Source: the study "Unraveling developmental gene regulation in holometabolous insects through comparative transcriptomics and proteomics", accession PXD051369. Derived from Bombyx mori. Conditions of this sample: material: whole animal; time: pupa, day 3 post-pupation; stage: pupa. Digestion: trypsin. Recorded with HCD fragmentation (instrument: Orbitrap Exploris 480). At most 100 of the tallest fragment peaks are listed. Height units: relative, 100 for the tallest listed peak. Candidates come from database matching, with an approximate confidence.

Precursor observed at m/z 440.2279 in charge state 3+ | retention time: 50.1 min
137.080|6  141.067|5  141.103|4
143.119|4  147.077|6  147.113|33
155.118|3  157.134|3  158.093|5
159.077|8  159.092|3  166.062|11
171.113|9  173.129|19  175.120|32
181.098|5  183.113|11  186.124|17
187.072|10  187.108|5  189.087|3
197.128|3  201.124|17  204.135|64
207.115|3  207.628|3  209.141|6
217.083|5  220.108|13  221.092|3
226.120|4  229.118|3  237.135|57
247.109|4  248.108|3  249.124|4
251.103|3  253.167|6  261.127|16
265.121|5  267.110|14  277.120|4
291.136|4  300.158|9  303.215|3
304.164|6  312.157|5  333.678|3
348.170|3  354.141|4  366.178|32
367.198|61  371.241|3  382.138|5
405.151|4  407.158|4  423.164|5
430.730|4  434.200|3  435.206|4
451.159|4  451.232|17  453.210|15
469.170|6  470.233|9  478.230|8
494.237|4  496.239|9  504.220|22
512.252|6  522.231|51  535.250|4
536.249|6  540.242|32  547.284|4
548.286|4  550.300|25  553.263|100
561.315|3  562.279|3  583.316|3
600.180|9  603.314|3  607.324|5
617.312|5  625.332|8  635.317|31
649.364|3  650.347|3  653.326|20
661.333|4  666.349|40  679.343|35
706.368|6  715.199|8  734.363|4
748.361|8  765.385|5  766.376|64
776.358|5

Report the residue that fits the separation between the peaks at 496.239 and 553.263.
Observed difference: 57.024. Matching residue: glycine (G). Residue mass: 57.021.

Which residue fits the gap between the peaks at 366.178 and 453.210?
The spacing of 87.032 matches serine (S), whose residue mass is 87.032.

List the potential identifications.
{"VHESSILGEYGK": "99%"}

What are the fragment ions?
143.119 int LG-28
147.113 y1
159.077 int GE-28
171.113 int LG
173.129 int SI-28
183.113 int SI-18
186.124 y2-18
187.072 int GE
187.108 y2-17
189.087 int ES-28
201.124 int SI
204.135 y2
209.141 a2
217.083 int ES
221.092 int YG
237.135 b2
267.110 int HE
300.158 int LGE
333.678 y6(2+)
348.170 b3-18
354.141 int HES
366.178 b3
367.198 y3
407.158 int GEYG
453.210 b4
478.230 y4-18
496.239 y4
522.231 b5-18
535.250 y5-18
540.242 b5
553.263 y5
625.332 a6
635.317 b6-18
653.326 b6
666.349 y6

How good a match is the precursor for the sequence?
Compared with the calculated m/z (440.2261), the error amounts to +4.1 ppm.

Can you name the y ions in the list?
y1, y2, y3, y4, y5 and y6.

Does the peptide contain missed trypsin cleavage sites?
None.

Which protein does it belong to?
Short/branched chain specific acyl-CoA dehydrogenase, mitochondrial (acade, Q19P04), residues 258 to 269.